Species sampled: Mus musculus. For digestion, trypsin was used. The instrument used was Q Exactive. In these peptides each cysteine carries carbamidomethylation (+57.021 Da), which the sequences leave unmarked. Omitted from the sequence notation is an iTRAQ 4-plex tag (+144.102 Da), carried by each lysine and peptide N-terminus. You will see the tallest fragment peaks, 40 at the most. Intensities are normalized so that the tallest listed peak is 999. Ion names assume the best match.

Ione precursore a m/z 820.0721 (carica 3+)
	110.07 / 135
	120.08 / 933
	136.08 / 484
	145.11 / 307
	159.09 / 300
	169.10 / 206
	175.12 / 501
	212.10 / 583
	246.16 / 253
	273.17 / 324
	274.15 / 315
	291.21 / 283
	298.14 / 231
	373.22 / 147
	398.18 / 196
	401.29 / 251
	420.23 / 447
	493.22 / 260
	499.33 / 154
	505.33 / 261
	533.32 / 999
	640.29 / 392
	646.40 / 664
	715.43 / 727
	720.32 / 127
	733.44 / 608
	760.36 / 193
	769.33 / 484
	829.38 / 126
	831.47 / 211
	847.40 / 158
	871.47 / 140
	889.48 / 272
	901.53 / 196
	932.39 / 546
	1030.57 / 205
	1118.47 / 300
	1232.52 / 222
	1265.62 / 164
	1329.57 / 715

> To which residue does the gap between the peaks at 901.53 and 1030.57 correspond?
The match is glutamate (E): gap 129.04, residue mass 129.04.

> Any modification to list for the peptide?
None.

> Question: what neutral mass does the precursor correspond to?
2457.194 Da, calculated as (m/z − 1.00728) × 3.

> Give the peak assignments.
- F immonium, 120.08
- Y immonium, 136.08
- intact tag, 145.11
- W immonium, 159.09
- PA internal, 169.10
- y(1), 175.12
- PN internal, 212.10
- b(1), 273.17
- PAE internal, 298.14
- PNW internal, 398.18
- b(2), 420.23
- y(4), 493.22
- a(3), 505.33
- b(3), 533.32
- y(5), 640.29
- b(4), 646.40
- b(5)-H2O, 715.43
- b(5), 733.44
- y(6), 769.33
- b(7), 901.53
- y(7), 932.39
- b(8), 1030.57
- y(8), 1118.47
- y(9), 1232.52
- y(10), 1329.57

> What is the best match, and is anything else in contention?
1) QFLLSPAEVPNWYEFSACR, probability 99%

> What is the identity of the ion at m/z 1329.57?
The peak at m/z 1329.57 is assigned to y(10), which represents the last 10 residues (PNWYEFSACR), charge 1+.

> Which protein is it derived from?
Crystallin beta-gamma domain containing 1 (Crybg1, A0A0G2JG52), residues 1901 to 1919.